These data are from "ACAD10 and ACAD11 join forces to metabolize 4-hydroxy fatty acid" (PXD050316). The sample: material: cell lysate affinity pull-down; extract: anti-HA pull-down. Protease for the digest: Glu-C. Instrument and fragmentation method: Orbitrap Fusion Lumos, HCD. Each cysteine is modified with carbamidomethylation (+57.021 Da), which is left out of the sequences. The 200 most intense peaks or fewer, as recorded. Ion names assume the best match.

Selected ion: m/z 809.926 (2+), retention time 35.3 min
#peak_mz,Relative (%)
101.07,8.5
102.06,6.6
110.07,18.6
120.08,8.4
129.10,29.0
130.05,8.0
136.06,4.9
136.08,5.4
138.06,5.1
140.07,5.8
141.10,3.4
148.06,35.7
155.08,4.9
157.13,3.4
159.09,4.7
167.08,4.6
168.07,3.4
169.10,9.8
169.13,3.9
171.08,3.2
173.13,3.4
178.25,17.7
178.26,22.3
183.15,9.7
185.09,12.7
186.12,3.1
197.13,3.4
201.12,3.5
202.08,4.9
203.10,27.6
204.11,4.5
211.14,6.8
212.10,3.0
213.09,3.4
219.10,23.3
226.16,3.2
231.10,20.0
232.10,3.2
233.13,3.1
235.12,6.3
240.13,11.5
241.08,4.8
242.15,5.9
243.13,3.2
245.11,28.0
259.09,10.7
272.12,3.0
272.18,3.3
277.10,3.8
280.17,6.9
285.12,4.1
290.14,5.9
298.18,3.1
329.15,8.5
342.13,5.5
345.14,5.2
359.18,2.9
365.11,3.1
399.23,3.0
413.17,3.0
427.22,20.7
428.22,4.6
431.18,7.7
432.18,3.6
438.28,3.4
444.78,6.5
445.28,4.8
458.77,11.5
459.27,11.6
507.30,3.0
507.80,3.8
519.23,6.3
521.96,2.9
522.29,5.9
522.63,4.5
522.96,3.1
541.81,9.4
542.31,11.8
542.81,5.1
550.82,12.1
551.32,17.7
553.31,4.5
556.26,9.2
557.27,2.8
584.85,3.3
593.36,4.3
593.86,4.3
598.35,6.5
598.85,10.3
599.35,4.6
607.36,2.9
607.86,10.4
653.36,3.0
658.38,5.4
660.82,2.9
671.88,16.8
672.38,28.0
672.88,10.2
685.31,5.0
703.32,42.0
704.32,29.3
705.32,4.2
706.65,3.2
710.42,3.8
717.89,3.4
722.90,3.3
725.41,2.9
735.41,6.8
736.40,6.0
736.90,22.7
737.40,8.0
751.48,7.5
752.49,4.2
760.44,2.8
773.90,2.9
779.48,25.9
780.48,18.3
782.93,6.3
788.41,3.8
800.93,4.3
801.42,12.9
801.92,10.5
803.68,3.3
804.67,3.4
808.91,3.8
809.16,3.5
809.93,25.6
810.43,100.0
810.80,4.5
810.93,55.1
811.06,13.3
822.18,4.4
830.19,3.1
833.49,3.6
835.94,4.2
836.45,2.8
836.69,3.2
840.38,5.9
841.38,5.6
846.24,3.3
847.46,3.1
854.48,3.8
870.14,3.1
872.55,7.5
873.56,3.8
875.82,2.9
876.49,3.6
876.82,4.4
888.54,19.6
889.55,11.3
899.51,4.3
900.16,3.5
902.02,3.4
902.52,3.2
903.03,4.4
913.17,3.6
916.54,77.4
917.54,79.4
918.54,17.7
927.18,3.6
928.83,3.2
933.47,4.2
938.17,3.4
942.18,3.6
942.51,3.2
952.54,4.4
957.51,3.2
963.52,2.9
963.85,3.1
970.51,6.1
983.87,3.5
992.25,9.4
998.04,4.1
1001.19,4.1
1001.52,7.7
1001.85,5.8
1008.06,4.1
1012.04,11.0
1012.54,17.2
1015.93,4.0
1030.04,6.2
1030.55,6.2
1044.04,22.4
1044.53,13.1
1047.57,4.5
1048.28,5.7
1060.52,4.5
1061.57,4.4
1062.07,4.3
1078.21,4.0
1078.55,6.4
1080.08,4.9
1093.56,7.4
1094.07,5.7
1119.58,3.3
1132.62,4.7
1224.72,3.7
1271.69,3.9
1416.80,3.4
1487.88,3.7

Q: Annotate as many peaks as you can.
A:
* 102.06 = E immonium
* 110.07 = H immonium
* 130.05 = y(1)-H2O
* 148.06 = y(1)
* 183.15 = a(2)
* 211.14 = b(2)
* 259.09 = y(2)-H2O
* 277.10 = y(2)
* 280.17 = internal PSL-H2O
* 298.18 = internal PSL
* 427.22 = internal PSLE
* 428.22 = internal PSLE isotope
* 438.28 = b(4)
* 458.77 = b(8) 2+
* 459.27 = b(8) 2+ isotope
* 507.30 = b(9) 2+
* 519.23 = y(4)
* 541.81 = b(10)-H2O 2+
* 542.31 = b(10)-H2O 2+ isotope
* 542.81 = b(10)-H2O 2+ 2nd isotope
* 550.82 = b(10) 2+
* 553.31 = b(5)
* 556.26 = internal PSLEE
* 598.35 = b(11)-H2O 2+
* 607.36 = b(11) 2+
* 660.82 = y(11)-NH3 2+
* 671.88 = b(12) 2+
* 685.31 = y(6)-H2O
* 703.32 = y(6)
* 704.32 = y(6) isotope
* 705.32 = y(6) 2nd isotope
* 736.40 = b(13) 2+
* 751.48 = a(7)
* 752.49 = a(7) isotope
* 779.48 = b(7)
* 780.48 = b(7) isotope
* 800.93 = parent-H2O 2+
* 809.93 = parent 2+
* 840.38 = y(7)
* 841.38 = y(7) isotope
* 888.54 = a(8)
* 889.55 = a(8) isotope
* 899.51 = b(8)-NH3
* 916.54 = b(8)
* 917.54 = b(8) isotope
* 918.54 = b(8) 2nd isotope

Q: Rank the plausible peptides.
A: PLARDLLHPSLEEE [99%]

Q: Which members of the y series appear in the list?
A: y1, y2, y4, y6 and y7.

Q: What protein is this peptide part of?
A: Ribosomal protein eS27-like (RPS27L, Q71UM5), residues 2 to 15.